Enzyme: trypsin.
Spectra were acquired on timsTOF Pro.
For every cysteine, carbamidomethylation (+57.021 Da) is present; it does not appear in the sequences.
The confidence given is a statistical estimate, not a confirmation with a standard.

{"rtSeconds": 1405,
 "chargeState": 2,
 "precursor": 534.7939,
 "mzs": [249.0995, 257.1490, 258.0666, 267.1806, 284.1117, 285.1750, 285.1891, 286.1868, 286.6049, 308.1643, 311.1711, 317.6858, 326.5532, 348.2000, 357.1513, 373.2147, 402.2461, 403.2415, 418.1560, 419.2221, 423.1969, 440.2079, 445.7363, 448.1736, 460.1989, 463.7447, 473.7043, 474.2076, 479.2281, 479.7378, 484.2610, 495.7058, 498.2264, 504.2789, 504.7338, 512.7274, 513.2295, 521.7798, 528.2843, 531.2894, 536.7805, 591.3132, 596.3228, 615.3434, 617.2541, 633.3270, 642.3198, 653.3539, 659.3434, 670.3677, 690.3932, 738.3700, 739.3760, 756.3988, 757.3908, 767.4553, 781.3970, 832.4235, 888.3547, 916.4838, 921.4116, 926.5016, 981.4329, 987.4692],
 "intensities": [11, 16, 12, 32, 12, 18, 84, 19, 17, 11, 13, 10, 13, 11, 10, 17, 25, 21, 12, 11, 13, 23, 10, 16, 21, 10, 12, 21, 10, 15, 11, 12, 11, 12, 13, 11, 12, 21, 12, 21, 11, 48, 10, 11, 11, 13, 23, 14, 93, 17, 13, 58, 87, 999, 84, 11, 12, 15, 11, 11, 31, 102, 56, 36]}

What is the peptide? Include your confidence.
{"AAGIPQENIR": 0.99}

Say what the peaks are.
{"402.2461": "y3", "531.2894": "y4", "642.3198": "y5-NH3", "659.3434": "y5", "739.3760": "y6-NH3", "756.3988": "y6", "781.3970": "b8", "926.5016": "y8"}